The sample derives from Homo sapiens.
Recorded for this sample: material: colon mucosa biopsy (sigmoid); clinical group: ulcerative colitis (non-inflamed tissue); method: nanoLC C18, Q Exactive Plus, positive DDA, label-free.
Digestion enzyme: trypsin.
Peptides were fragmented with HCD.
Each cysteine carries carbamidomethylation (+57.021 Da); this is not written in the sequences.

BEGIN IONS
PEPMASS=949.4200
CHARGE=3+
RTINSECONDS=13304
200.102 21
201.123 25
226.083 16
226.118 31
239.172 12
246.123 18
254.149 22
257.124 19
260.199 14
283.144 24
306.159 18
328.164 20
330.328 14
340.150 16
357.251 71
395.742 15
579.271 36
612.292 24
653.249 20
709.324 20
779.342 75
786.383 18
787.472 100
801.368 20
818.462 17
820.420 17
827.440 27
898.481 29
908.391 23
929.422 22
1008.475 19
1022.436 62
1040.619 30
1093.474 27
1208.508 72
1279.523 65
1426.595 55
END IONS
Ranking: {"QDLEDSLQAQQYFADANEAESWMR via the M+1 peak": "90%"}
Modified residues: none; Molecular formula: C121H177N33O45S; Monoisotopic mass: 2844.2297 Da; Protein match: Spectrin alpha chain, non-erythrocytic 1 (SPTAN1, Q13813); Species: Homo sapiens; Residues the ladder does not order: Q1-L7, A9-Y12, A19-E20, S21-W22, M23-R24
Matched peaks: 779.342: y6, 1208.508: y10, 1279.523: y11, 1022.436: y8, 1426.595: y12, 579.271: y4, 1093.474: y9, 201.123: int(SL), 908.391: y7, 929.422: b8, 200.102: int(QA), 801.368: b7, 328.164: int(QAQ), 257.124: int(QQ), 306.159: y2, 226.083: b2-H2O, 340.150: b3-NH3